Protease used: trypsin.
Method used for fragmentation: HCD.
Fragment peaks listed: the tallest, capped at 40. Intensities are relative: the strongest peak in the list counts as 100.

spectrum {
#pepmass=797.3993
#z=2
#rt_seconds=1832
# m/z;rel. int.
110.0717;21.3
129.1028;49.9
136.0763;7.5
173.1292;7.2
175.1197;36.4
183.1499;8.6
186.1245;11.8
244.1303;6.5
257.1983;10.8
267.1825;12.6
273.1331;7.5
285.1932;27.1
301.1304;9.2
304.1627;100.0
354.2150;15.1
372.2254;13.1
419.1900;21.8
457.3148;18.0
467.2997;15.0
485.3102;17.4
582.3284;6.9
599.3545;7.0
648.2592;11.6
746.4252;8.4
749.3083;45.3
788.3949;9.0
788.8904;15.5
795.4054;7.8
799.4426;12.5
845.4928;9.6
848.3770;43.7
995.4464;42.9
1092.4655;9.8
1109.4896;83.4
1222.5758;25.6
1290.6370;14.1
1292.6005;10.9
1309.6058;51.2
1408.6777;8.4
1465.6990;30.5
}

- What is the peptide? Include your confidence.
  KGVSINFVTNDDER [secure]

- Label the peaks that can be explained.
  y1 +R 175.1197, y2 +E 304.1627, y3 +D 419.1900, y5 +ND 648.2592, y6 +T 749.3083, y7 +V 848.3770, y8 +F 995.4464, y9 +N 1109.4896, y10 +I 1222.5758, y11 +S 1309.6058, y12 +V 1408.6777, y13 +G 1465.6990, b2 +KG 186.1245, b3 +V 285.1932, b4 +S 372.2254, b5 +I 485.3102, b6 +N 599.3545, b7 +F 746.4252, b8 +V 845.4928, b12 1290.6370, y9-17 1092.4655, b3-18 267.1825, b4-18 354.2150, b5-18 467.2997, b6-17 582.3284, a3 257.1983, a5 457.3148, p-18^2 788.3949, p-17^2 788.8904, int(GVS) 244.1303

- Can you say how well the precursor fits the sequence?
  The calculated m/z equals 797.3970; accordingly, the error equals +2.9 ppm.

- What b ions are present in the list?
  b2, b3, b4, b5, b6, b7, b8 and b12.

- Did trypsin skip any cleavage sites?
  Missed cleavage count: 1; located after K1.

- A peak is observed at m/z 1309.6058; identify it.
  m/z 1309.6058 corresponds to y11, i.e. the last 11 residues (SINFVTNDDER), charge 1+.